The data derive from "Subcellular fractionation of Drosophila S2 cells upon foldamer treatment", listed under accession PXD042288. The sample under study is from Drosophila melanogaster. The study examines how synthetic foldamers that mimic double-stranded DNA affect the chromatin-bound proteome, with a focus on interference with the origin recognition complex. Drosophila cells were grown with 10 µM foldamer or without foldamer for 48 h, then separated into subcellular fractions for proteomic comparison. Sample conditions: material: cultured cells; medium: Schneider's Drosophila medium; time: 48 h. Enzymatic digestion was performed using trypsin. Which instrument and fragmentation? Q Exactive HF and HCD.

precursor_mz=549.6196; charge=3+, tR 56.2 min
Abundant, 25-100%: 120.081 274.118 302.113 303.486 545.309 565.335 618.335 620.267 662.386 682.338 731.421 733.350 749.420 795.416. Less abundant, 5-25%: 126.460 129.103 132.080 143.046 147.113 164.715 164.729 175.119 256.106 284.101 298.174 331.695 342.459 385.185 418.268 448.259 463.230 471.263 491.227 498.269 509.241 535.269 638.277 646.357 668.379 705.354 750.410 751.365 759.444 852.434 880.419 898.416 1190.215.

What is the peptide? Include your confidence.
EELHELFSPFGTIK
Certainty: 99%

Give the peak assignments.
y1 +K: 147.113
y4 +GTI: 418.268
y5 +F: 565.335
y6 +P: 662.386
y6++: 331.695
y7 +S: 749.420
b4: 509.241
b5 +E: 638.277
b6 +L: 751.365
b7 +F: 898.416
y1-H2O: 129.103
y7-H2O: 731.421
y13-H2O++: 750.410
b4-H2O: 491.227
b5-H2O: 620.267
b6-H2O: 733.350
b7-H2O: 880.419
imm F: 120.081

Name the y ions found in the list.
y1, y4, y5, y6 and y7.